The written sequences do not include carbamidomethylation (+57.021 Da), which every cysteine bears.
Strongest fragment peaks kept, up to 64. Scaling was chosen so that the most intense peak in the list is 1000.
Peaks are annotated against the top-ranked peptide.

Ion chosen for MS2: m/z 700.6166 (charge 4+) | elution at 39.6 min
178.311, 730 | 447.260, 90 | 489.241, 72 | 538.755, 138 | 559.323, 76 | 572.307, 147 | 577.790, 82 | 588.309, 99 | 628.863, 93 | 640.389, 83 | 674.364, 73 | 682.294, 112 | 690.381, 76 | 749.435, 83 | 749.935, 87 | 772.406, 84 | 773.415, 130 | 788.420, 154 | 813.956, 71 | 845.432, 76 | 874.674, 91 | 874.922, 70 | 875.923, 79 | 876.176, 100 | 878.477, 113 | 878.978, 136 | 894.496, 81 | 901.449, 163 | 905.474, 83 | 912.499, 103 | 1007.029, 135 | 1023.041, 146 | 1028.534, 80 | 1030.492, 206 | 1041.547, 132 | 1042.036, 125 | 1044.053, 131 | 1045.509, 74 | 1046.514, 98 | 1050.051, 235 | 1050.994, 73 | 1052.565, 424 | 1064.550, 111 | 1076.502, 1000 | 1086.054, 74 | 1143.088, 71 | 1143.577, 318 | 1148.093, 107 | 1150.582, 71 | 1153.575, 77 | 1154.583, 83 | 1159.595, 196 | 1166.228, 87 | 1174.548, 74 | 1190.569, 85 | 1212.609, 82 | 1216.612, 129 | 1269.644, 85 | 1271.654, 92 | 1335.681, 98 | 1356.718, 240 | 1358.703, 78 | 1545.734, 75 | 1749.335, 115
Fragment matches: 690.38 -> y6, 1190.57 -> y10, 674.36 -> z6, 1045.51 -> z9 +QEN, 1174.55 -> z10 +E, 1086.05 -> z18(2+), 1150.58 -> z19(2+) +E, 628.86 -> c10(2+), 749.44 -> c12(2+) +LQ, 813.96 -> c13(2+) +E, 878.48 -> c14(2+) +E, 1007.03 -> c16(2+) +QE, 1148.09 -> c19(2+) +NAP, 1212.61 -> c20(2+) +E, 1335.68 -> c22(2+) +FV, 1545.73 -> z13+1, 749.94 -> c12(2+) M+1, 878.98 -> c14(2+) M+1
Proposed sequence: LEQLELEKQKLQEEQENAPEFVK (0.99)
Modified residues: none
Elemental formula: C123H199N31O43
Share of listed intensity explained: 18%
Bond coverage: 11 of 22
Organism: Homo sapiens
Order taken from the database: L1-L4, L6-K10, L11-Q12, Q15-E16, A18-P19, F21-V22
Apparently also in the isolation window: ALGLEESLVQEGR/2 at m/z 700.87, with 489.24 -> y4, 588.31 -> y5, 788.42 -> y7, 912.50 -> b9, 1046.51 -> y9, 1159.60 -> y10, 1216.61 -> y11

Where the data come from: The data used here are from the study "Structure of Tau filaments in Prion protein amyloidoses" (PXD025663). Source species: Homo sapiens. The sample: material: frontal cortex; clinical group: Alzheimer disease; extract: sarkosyl-insoluble Tau fraction. Cleavage enzyme: trypsin. For these measurements the instrument was Orbitrap Fusion Lumos and fragmentation was done by EThcD.